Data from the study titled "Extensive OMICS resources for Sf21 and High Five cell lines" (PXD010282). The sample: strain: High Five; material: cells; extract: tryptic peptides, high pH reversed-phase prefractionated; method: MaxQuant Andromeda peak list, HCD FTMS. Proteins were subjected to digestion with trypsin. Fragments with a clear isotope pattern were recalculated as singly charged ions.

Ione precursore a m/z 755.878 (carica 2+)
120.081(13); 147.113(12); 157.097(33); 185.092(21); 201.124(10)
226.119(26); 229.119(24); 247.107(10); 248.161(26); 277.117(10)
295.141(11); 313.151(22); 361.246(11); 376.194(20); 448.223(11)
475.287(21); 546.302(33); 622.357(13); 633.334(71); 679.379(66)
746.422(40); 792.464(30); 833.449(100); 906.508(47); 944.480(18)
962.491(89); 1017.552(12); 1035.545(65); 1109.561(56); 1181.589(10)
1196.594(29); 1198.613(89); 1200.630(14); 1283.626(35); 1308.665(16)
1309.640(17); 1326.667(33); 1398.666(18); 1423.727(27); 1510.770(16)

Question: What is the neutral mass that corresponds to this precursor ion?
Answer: Mass (neutral) 1509.741 Da, computed as (m/z − 1.00728) × 2.

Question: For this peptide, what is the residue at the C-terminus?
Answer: The residue is lysine (K).

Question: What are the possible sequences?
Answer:
- SPQYENLGFNLTK	confident

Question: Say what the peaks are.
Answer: 120.081 [immonium F], 147.113 [y1], 157.097 [a2], 185.092 [b2], 226.119 [internal PQ], 248.161 [y2], 295.141 [b3-H2O], 313.151 [b3], 361.246 [y3], 475.287 [y4], 622.357 [y5], 679.379 [y6], 792.464 [y7], 906.508 [y8], 1035.545 [y9], 1181.589 [y10-NH3], 1198.613 [y10], 1308.665 [y11-H2O], 1309.640 [y11-NH3], 1326.667 [y11], 1423.727 [y12]

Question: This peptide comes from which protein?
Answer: Cytosolic purine 5'-nucleotidase isoform X1 (LOC113497953, A0A7E5VZ43, Trichoplusia ni), residues 116 to 128.

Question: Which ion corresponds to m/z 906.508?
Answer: m/z 906.508 is due to y8, that is, the last 8 residues (NLGFNLTK), charge 1+.